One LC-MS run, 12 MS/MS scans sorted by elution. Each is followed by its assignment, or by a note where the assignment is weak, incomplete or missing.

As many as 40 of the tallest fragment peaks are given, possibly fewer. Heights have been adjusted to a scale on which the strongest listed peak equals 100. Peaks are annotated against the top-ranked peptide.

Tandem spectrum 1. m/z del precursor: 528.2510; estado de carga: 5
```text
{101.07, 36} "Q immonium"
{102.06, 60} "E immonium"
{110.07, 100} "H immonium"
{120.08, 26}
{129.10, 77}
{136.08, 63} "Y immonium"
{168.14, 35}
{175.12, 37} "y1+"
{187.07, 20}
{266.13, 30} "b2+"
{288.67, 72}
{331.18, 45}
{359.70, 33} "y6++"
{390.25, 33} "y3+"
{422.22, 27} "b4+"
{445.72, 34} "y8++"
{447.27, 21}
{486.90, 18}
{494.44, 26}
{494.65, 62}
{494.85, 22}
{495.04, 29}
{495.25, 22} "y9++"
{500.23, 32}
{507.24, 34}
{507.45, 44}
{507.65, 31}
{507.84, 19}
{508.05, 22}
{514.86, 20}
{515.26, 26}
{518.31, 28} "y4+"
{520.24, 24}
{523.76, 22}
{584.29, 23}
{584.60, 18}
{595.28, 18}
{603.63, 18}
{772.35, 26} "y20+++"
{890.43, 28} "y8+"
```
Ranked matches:
1. HQGVMVGM(cam)GQKDC(cam)YVGDEAQSKR - 15%
2. HQGVM(cam)VGMGQKDC(cam)YVGDEAQSKR - 10%
3. HQGVMVGMGQK(cam)DC(cam)YVGDEAQSKR - 10%
The peaks do not settle the modification site.

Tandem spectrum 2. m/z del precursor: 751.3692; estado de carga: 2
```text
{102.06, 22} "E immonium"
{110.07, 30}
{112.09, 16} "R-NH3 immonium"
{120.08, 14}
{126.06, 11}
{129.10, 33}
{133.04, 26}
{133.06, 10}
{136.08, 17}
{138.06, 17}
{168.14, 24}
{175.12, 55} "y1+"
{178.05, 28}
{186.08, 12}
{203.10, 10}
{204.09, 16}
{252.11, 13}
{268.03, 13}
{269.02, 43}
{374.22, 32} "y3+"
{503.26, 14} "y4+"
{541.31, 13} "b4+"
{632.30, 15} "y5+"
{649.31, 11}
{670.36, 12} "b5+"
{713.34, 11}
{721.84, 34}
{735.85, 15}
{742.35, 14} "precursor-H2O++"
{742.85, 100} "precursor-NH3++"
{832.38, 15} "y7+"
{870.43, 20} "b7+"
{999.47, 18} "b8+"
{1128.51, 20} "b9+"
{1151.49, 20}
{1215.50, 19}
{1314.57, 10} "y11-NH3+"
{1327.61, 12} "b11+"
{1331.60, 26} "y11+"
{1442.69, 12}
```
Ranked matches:
1. R(me)QLEEAEEEAQR - 85%
Calculated monoisotopic mass: 1500.7168 Da; Precursor error: +4.7 ppm; Intensity explained: 48%

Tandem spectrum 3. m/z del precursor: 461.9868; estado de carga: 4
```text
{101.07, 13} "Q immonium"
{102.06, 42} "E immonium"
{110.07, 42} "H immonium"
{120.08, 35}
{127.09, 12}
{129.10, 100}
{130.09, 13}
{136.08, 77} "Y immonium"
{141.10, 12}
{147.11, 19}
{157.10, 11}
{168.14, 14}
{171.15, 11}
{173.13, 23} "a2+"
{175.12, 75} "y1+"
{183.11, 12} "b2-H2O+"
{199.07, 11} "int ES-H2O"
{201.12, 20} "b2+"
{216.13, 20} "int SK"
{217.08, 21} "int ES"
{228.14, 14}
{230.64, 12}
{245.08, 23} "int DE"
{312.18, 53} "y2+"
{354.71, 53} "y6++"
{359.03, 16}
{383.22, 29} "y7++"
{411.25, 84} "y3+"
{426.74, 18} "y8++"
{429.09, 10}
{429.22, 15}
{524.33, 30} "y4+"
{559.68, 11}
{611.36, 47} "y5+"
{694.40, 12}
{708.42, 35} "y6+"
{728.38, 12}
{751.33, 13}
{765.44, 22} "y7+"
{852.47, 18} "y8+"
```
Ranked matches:
1. ISKQEYDESGPSIVHR - 99%
Calculated monoisotopic mass: 1843.9064 Da; Precursor error: +6.3 ppm; Intensity explained: 69%

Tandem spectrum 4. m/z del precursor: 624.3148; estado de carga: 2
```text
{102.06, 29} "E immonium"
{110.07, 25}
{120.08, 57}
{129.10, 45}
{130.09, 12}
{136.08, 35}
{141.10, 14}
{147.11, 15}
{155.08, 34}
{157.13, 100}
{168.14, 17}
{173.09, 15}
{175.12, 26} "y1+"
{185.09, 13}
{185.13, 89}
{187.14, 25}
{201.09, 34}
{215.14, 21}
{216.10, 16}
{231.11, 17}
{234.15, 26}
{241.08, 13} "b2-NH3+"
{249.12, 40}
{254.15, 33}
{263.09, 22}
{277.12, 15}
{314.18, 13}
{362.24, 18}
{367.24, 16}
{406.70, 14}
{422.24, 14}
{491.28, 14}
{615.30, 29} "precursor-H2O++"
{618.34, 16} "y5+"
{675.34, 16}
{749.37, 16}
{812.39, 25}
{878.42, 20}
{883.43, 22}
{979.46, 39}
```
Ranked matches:
1. QEDSGLC(cam)VLAR - 35%

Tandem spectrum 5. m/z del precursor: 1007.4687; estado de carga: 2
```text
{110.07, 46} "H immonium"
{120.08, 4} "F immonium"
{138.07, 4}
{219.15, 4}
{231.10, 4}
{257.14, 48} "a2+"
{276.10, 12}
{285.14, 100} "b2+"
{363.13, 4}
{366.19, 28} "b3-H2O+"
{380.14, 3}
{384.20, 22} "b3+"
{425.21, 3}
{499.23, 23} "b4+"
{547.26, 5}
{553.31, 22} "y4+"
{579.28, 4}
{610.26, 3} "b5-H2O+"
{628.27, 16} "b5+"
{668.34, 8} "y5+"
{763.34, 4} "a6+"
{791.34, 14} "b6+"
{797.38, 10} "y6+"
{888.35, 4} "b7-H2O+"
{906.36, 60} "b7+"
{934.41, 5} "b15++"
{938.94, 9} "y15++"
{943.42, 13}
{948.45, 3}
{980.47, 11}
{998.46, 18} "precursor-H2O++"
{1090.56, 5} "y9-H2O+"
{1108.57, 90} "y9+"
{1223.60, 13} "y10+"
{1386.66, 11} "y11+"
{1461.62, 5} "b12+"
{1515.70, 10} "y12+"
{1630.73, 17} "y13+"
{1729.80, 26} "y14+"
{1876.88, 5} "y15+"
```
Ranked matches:
1. HFVDEYDPTIEDSYRK - 99%
Calculated monoisotopic mass: 2012.9116 Da; Precursor error: +5.6 ppm; Intensity explained: 90%

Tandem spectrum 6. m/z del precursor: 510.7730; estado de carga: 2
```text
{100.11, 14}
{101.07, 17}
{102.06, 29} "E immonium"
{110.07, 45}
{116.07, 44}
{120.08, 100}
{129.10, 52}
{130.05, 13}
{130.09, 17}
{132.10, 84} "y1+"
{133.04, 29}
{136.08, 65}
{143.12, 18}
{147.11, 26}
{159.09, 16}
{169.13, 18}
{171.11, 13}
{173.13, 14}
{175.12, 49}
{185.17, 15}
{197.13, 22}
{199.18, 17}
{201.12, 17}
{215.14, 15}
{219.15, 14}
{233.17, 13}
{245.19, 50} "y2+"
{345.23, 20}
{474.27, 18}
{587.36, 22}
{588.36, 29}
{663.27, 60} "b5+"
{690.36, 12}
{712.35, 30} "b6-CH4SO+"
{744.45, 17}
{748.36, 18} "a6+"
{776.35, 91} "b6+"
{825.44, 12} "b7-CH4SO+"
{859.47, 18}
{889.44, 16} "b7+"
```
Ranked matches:
1. KM(ox)EEEILL - 50%

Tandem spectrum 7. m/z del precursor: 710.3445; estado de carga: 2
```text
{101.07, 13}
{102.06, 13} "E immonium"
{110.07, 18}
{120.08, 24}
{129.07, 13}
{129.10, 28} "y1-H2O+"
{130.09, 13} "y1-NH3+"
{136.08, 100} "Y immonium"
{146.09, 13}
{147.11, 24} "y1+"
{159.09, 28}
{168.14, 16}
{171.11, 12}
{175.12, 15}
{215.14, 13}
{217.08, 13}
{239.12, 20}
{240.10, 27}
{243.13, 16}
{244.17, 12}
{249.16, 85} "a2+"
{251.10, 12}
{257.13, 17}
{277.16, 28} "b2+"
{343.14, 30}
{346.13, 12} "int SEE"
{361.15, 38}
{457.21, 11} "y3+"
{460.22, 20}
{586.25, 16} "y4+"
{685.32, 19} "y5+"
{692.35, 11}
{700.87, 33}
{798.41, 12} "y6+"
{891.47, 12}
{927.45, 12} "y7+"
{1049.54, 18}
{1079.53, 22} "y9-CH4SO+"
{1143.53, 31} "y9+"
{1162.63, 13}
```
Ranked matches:
1. IYSEEIVEM(ox)YK - 99%
Calculated monoisotopic mass: 1418.6639 Da; Precursor error: +7.4 ppm; Intensity explained: 48%

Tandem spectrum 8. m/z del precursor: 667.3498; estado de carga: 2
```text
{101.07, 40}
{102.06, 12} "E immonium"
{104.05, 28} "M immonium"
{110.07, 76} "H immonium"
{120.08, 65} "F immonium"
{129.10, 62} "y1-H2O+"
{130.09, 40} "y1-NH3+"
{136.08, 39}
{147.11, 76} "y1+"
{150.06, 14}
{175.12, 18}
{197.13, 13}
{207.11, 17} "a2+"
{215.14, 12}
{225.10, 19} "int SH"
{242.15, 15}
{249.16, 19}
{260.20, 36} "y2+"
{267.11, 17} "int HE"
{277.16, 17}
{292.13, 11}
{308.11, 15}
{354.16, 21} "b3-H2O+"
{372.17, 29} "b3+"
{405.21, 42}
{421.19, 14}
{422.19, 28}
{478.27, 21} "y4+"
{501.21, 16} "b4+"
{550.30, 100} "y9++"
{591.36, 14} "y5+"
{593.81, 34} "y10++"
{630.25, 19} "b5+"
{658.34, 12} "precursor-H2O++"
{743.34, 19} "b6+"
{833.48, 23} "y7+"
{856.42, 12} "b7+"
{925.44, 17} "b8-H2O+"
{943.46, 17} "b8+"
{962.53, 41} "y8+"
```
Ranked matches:
1. FSHEEILSMLK - 99%
Calculated monoisotopic mass: 1332.6748 Da; Precursor error: +7.7 ppm; Intensity explained: 74%

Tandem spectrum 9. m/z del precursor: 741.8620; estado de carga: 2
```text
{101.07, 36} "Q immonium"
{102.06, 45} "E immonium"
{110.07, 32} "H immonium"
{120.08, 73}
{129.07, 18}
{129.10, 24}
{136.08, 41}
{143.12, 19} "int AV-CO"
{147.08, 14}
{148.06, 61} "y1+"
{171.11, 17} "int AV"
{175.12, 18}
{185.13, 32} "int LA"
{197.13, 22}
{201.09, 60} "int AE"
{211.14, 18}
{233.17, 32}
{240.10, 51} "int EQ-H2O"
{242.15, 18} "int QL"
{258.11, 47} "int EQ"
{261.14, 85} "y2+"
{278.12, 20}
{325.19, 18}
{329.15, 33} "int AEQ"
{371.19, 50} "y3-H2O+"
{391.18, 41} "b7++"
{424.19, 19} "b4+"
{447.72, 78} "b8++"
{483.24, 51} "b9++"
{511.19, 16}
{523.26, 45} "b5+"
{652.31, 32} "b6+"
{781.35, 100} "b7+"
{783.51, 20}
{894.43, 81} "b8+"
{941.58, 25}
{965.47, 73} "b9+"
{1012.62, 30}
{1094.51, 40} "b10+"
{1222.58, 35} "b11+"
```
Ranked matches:
1. HSQAVEELAEQLE - 99%
Calculated monoisotopic mass: 1481.6998 Da; Precursor error: +6.5 ppm; Intensity explained: 75%

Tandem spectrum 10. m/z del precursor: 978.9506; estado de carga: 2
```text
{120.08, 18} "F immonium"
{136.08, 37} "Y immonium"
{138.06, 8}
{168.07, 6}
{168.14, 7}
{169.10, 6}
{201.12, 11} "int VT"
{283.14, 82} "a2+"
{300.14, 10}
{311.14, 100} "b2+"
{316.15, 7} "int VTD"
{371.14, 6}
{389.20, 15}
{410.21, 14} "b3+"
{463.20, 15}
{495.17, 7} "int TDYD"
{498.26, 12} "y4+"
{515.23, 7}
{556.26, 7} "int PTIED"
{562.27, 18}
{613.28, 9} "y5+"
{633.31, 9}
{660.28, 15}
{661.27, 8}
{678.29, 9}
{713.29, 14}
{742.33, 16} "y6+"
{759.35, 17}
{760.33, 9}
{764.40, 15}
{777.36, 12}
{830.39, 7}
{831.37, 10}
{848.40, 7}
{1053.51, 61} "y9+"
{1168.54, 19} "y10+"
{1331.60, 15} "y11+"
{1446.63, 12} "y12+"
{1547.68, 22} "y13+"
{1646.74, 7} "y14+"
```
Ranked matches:
1. YFVTDYDPTIEDSYTK - 99%
Calculated monoisotopic mass: 1955.8677 Da; Precursor error: +9.7 ppm; Intensity explained: 66%

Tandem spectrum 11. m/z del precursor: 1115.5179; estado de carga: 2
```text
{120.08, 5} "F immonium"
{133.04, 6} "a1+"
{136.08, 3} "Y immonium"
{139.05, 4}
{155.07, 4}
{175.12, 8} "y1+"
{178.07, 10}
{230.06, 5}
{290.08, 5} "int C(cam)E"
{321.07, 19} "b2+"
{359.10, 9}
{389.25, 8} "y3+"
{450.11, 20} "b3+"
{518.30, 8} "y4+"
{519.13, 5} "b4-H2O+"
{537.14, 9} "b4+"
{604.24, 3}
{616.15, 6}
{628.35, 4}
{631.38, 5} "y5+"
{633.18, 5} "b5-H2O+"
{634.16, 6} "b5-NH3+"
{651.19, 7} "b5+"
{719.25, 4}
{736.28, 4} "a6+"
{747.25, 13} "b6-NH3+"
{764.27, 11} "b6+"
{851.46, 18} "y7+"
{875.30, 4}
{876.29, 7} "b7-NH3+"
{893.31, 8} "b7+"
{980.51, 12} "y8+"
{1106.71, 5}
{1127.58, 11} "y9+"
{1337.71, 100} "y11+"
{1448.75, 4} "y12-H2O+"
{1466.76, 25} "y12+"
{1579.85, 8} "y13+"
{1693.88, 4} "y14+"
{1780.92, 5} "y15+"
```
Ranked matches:
1. C(cam)C(cam)ESNLEPLFEGYIETLR - 99%
Calculated monoisotopic mass: 2229.0082 Da; Precursor error: +5.8 ppm; Intensity explained: 86%

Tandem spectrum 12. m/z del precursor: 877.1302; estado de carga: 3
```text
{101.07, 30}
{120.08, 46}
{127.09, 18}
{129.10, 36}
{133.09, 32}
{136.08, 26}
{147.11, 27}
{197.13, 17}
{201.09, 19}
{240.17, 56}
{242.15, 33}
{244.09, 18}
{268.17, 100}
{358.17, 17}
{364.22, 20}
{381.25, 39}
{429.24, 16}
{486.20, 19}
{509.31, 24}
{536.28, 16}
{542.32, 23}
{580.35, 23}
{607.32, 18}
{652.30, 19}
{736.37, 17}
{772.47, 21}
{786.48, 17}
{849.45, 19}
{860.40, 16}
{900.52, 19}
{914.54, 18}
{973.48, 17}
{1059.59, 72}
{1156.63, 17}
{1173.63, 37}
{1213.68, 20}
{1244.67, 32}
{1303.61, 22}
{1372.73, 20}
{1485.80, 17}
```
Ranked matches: no reliable match

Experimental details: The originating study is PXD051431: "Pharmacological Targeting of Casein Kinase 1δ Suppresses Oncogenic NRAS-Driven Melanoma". The specimen is from Homo sapiens. Sample conditions: strain: SK-MEL-103; material: cells; treatment: bait: FLAG-S-NRAS Q61R; extract: tandem affinity purification (anti-FLAG then S-protein). Digestion: trypsin. Acquired on Q Exactive with HCD.